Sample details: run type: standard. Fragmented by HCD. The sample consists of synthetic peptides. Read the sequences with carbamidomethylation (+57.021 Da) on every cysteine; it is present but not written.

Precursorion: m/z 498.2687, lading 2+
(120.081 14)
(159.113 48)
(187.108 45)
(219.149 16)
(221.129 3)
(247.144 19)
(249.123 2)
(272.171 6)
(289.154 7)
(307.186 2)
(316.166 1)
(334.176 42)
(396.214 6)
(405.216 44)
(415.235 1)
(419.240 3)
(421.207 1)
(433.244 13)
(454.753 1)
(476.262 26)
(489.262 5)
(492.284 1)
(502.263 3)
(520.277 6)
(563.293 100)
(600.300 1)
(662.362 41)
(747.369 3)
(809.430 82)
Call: SVFVSGFPR (0.99)
Mods: none
Molecular formula: C47H70N12O12
Calculated monoisotopic mass: 994.5236 Da
Precursor mass error: -0.8 ppm
Cleavages seen: 7 of 8
Peak assignments: imm. F 120.081, a2 159.113, b2 187.108, int VF-CO 219.149, int VF 247.144, y2 272.171, b3-H2O 316.166, b3 334.176, y7-H2O++ 396.214, y7++ 405.216, b4-H2O 415.235, y3 419.240, b4 433.244, y8++ 454.753, y4 476.262, precursor-H2O++ 489.262, a5 492.284, b5-H2O 502.263, b5 520.277, y5 563.293, y6 662.362, y7 809.430